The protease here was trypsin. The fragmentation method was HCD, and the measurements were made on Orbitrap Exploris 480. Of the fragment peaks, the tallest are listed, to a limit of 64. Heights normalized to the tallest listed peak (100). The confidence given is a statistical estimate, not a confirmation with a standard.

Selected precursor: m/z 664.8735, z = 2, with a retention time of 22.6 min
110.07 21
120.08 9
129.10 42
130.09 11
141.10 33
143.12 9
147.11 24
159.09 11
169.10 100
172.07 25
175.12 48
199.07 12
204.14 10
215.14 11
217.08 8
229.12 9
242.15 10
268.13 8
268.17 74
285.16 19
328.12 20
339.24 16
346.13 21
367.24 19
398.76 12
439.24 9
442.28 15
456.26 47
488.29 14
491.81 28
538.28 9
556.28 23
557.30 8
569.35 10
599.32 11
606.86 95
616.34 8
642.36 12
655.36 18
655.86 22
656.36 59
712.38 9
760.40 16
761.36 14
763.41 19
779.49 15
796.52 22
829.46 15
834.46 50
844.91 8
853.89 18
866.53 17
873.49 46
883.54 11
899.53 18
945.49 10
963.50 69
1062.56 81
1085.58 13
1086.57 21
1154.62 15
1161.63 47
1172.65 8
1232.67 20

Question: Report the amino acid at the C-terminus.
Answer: R (arginine).

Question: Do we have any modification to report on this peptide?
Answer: None to report.

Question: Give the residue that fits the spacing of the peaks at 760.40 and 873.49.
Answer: A gap of 113.09 fits leucine or isoleucine (L/I), residue mass 113.08.

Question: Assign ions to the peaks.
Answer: 175.12 = y1 | 760.40 = y6 | 873.49 = y7 | 1172.65 = y10 | 456.26 = b4 | 569.35 = b5 | 829.46 = b7 | 1154.62 = b10 | 439.24 = b4-NH3 | 655.86 = precursor-H2O++ | 656.36 = precursor-NH3++

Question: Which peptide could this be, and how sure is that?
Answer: RLADIPYPVER - 0.98

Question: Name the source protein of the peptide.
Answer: Uncharacterized protein (C3Y92_19610, A0A4P6HRE8, Solidesulfovibrio carbinolicus), residues 102 to 112.

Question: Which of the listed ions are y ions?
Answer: y1, y6, y7 and y10.

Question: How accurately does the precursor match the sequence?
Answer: m/z (calc) = 664.8697; error = +5.7 ppm.

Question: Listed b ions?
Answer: b4, b5, b7 and b10.